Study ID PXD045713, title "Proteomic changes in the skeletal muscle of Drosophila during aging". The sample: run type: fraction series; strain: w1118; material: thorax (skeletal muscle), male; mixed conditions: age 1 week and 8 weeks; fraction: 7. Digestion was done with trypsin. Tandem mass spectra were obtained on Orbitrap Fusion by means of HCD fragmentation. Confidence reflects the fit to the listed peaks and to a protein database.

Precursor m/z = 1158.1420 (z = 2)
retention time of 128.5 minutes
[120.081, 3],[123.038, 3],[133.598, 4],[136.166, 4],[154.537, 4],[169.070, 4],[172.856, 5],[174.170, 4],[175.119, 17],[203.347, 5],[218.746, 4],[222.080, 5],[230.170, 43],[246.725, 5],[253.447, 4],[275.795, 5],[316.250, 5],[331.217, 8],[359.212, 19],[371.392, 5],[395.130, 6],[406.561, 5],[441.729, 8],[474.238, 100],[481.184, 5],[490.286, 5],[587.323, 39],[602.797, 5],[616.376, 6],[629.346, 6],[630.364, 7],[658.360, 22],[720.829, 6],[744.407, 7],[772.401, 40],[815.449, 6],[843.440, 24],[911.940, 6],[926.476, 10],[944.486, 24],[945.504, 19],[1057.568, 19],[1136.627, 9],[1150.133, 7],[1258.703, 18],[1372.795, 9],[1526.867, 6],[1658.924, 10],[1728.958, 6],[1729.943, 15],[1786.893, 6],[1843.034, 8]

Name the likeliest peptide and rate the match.
* [TMT6plex]-EDLANATLVTITNNIGSIAR (99%)

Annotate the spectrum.
| m/z | ion |
|---|---|
| 474.238 | b2 |
| 230.170 | whole tag |
| 772.401 | b5 |
| 587.323 | b3 |
| 944.486 | b7 |
| 843.440 | b6 |
| 658.360 | b4 |
| 1057.568 | b8 |
| 945.504 | y9 |
| 359.212 | b1 |
| 1258.703 | y12 |
| 175.119 | y1 |
| 926.476 | b7-H2O |
| 331.217 | a1 |
| 744.407 | a5 |
| 630.364 | a4 |
| 1728.958 | y17 |
| 616.376 | y6 |
| 815.449 | a6 |

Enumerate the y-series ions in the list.
y1, y6, y9, y12 and y17.

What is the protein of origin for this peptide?
pantothenate kinase (fbl, Q9NHN2), residues 385 to 404; number of other genes with the same peptide: 1.

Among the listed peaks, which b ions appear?
b1, b2, b3, b4, b5, b6, b7 and b8.